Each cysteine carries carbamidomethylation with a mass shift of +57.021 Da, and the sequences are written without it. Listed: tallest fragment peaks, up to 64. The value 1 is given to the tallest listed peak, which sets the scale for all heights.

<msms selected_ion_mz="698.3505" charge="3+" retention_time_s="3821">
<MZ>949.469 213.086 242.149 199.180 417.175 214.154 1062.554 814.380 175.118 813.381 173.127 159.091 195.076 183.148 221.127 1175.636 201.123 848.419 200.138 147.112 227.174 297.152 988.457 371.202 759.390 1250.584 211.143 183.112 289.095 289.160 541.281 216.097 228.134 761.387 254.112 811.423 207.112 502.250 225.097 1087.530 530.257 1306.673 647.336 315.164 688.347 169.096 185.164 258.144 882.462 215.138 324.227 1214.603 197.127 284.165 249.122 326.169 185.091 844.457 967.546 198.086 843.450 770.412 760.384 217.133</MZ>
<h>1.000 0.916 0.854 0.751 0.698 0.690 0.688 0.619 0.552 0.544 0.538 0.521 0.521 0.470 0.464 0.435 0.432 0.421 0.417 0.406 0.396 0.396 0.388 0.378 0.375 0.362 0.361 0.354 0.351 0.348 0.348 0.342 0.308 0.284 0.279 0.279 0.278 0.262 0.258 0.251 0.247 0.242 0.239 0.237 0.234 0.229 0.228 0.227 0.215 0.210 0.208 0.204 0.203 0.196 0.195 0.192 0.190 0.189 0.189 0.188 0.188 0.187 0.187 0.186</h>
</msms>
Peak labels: 147.112: y1 | 371.202: y3 | 761.387: y6 | 848.419: y7 | 949.469: y8 | 1062.554: y9 | 1175.636: y10 | 1306.673: y11 | 201.123: b2 | 315.164: b3 | 183.112: b2-H2O | 297.152: b3-H2O | 173.127: a2 | 242.149: internal LAG | 289.095: internal AGC
Peptide: VTNLAGCAMLITSNYLSHK
Estimated confidence: 90%
PTMs: only the fixed ones
Molecular formula: C90H149N25O28S2
Calculated monoisotopic mass: 2092.0445 Da
Mass error: -7.1 ppm
Intensity explained: 30%
From protein: Uncharacterized protein (PTTT1_LOCUS47503, A0A8J9TD10)
Species: Phaeodactylum tricornutum

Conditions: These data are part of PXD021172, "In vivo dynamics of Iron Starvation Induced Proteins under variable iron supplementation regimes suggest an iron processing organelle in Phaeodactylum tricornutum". Organism(s): Phaeodactylum tricornutum. The digest was prepared with trypsin. Instrument = Q Exactive Plus.